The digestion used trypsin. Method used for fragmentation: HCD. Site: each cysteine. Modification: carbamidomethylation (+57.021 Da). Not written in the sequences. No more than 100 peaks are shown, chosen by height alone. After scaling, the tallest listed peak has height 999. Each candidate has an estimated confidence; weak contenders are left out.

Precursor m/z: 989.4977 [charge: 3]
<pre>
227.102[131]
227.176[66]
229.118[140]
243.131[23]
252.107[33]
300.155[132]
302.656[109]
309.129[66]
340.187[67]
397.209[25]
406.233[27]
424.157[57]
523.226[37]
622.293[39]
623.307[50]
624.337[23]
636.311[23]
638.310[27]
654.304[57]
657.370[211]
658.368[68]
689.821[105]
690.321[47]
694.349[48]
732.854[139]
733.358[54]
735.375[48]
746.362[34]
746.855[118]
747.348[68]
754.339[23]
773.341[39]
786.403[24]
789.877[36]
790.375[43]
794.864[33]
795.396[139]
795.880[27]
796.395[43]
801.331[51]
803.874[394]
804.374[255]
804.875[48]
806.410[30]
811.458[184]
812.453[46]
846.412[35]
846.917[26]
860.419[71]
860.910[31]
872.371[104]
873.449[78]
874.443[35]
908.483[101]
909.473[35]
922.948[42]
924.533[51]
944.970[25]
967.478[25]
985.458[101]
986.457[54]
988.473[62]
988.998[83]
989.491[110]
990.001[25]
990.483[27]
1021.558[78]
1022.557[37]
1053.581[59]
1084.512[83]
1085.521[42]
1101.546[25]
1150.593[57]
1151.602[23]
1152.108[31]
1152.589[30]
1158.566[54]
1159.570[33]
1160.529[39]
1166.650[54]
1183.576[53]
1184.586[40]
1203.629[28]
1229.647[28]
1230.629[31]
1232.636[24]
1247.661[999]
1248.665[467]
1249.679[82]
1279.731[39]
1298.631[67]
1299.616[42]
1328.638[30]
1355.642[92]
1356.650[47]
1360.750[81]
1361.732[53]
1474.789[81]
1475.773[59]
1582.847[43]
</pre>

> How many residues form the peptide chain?
27 residues long.

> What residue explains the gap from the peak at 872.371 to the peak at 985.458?
The interval measures 113.087 and matches leucine or isoleucine (L/I), residue mass 113.084.

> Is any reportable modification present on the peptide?
No, none to report.

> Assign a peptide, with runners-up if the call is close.
VEAFGCHAIVVDGHNIPELLTAFETAR
Certainty: 99%

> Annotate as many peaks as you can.
| m/z | ion |
|---|---|
| 227.10 | int(PE) |
| 227.18 | int(LL) |
| 229.12 | b_2 |
| 252.11 | int(HN) |
| 300.16 | b_3 |
| 309.13 | int(GHN) |
| 340.19 | int(IPE) |
| 424.16 | int(DGHN) |
| 623.31 | y_5 |
| 624.34 | y_11(2+) |
| 694.35 | y_6 |
| 746.86 | b_14(2+) |
| 773.34 | a_7 |
| 794.86 | b_15-H2O(2+) |
| 795.40 | y_7 |
| 796.40 | y_7 M+1 |
| 801.33 | b_7 |
| 803.87 | b_15(2+) |
| 804.37 | b_15(2+) M+1 |
| 804.88 | b_15(2+) M+2 |
| 860.42 | b_16(2+) |
| 872.37 | b_8 |
| 908.48 | y_8 |
| 985.46 | b_9 |
| 986.46 | b_9 M+1 |
| 1021.56 | y_9 |
| 1022.56 | y_9 M+1 |
| 1084.51 | b_10 |
| 1085.52 | b_10 M+1 |
| 1150.59 | y_10 |
| 1151.60 | y_10 M+1 |
| 1183.58 | b_11 |
| 1184.59 | b_11 M+1 |
| 1229.65 | y_11-H2O |
| 1230.63 | y_11-NH3 |
| 1247.66 | y_11 |
| 1248.67 | y_11 M+1 |
| 1249.68 | y_11 M+2 |
| 1298.63 | b_12 |
| 1355.64 | b_13 |
| 1356.65 | b_13 M+1 |
| 1360.75 | y_12 |
| 1474.79 | y_13 |

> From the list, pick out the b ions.
b2, b3, b7, b8, b9, b10, b11, b12, b13, b14, b15 and b16.

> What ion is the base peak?
The peak at m/z 1247.661 is the ion y_11, which here means the last 11 residues (PELLTAFETAR), charge 1+.

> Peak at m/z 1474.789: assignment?
The peak at m/z 1474.789 belongs to y_13, i.e. the last 13 residues (NIPELLTAFETAR), charge 1+.